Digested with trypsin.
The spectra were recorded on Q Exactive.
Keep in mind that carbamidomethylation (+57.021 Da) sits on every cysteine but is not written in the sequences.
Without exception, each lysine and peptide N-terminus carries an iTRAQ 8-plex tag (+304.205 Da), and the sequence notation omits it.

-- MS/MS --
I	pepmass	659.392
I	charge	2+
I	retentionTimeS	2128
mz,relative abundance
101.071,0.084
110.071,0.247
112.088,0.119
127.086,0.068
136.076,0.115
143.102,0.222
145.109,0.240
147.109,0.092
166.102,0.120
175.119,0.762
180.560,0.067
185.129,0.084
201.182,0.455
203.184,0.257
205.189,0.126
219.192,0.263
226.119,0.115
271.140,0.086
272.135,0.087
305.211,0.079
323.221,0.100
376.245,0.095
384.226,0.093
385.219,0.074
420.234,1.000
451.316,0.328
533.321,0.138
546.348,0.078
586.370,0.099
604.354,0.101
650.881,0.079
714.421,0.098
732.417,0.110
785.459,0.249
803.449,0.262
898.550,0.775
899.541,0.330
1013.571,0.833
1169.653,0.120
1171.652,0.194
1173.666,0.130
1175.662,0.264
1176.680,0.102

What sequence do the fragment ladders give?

For precursor m/z 659.392 and charge 2+: neutral mass 1316.769 Da.

y-ion ladder, read starting at the C-terminus, from H2O plus a proton (19.018):
y1 175.119: +156.101 = R
y? 586.370: +411.251 = a gap that this step does not resolve
y? 714.421: +128.051 = Q
y? 785.459: +71.038 = A
y? 898.550: +113.091 = L/I
Whole peptide (MH+) minus the last y ion: 419.23 = D with the terminal +304.21

Series: b; read from: N-terminus; start: a proton (1.007):
b1 420.234: +419.227 = D with the terminal +304.21
b2 533.321: +113.087 = L/I
b3 604.354: +71.033 = A
b4 732.417: +128.063 = Q
b5 803.449: +71.032 = A

From b 803.449, y 175.119 and the neutral mass: 340.22 = a gap that this step does not resolve

That gives DLAQA<gap 340.22>R; these steps do not settle the rest. Read L as L or I.

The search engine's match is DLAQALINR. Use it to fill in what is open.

LIN weighs 340.211, for the gap of 340.22.
Total: 1316.772 Da calculated, 1316.769 Da from the precursor.

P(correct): 0.99
Annotated peaks:
mz,ion
420.23,b1
898.55,y8
175.12,y1
803.45,b5
785.46,y7
533.32,b2
112.09,immonium R-17
732.42,b4
604.35,b3
586.37,y5
714.42,y6
384.23,int(LAQA)
272.14,y2-17
271.14,int(AQA)
185.13,int(LA)
101.07,immonium Q
305.21,whole tag
650.88,precursor-17(2+)
385.22,y3-17